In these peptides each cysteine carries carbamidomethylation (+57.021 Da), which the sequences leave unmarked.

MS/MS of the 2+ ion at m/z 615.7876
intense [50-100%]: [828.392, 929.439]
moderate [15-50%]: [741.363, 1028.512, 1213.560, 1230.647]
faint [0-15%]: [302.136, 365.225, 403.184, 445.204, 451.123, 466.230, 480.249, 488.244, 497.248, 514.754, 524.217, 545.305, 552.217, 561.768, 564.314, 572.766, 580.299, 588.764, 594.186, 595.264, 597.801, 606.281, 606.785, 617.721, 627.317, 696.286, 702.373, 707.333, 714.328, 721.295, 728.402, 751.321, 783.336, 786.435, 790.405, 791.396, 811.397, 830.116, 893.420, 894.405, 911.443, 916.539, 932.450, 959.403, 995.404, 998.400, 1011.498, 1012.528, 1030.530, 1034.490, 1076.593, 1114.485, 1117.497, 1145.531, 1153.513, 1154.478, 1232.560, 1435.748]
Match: SDVTSNFDFAK (prob. 99%)
Elemental formula: C54H79N13O20 | Monoisotopic mass: 1229.5564 Da | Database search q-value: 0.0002 | Precursor neutral mass: 1229.561 Da | Order not fixed by the main ion series: S1-D2, F9-K11
Fragment ions: 302.136 b3 | 365.225 y3 | 403.184 b4 | 480.249 y4 | 514.754 y9++ | 524.217 internal NFDF | 606.785 precursor-H2O++ | 627.317 y5 | 741.363 y6 | 751.321 b7 | 828.392 y7 | 911.443 y8-H2O | 929.439 y8 | 995.404 b9-H2O | 1011.498 y9-NH3 | 1028.512 y9

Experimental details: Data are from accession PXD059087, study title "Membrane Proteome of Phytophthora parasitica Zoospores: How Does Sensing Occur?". The sample was obtained from Phytophthora nicotianae. Peptides were produced with trypsin as the protease. Note that the instrument was timsTOF Pro.